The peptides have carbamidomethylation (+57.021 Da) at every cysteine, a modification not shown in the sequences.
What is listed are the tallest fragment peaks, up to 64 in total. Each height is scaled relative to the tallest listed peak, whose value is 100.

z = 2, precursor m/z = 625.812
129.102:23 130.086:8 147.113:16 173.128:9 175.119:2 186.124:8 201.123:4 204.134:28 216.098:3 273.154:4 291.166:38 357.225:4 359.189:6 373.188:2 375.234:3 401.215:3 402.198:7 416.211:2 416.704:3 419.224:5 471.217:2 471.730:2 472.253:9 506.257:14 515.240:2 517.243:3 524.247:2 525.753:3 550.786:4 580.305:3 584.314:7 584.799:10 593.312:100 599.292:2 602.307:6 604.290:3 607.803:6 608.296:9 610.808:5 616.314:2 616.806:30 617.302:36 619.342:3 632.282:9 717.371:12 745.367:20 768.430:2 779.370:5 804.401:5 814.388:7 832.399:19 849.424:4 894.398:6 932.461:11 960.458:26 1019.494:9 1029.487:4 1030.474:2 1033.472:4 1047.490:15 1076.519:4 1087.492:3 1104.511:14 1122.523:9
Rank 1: SLRDCLSQSGK
Confidence: 0.99
Order not fixed by the main ion series: S1-L2
Peak assignments: y1-H2O = 129.102, y1-NH3 = 130.086, y1 = 147.113, a2 = 173.128, y2-H2O = 186.124, b2 = 201.123, y2 = 204.134, int. SQ = 216.098, y3-H2O = 273.154, y3 = 291.166, b3 = 357.225, b6^2 = 373.188, y4-H2O = 401.215, y4-NH3 = 402.198, int. LSQS = 416.211, b7^2 = 416.704, y4 = 419.224, b8-H2O^2 = 471.730, b4 = 472.253, y5 = 506.257, b9-H2O^2 = 515.240, y9-NH3^2 = 517.243, b9^2 = 524.247, y9^2 = 525.753, a5 = 604.290, p-H2O^2 = 616.806, p-NH3^2 = 617.302, y6 = 619.342, b5 = 632.282, a6 = 717.371, b6 = 745.367, y7 = 779.370, a7 = 804.401, b7-H2O = 814.388, b7 = 832.399, y8 = 894.398, a8 = 932.461, b8 = 960.458, a9 = 1019.494, b9-H2O = 1029.487, y9-NH3 = 1033.472, b9 = 1047.490, a10 = 1076.519, b10-NH3 = 1087.492, b10 = 1104.511

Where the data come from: Experimental condition: run type: standard. Ions fragmented via HCD. The peptides are synthetic standards.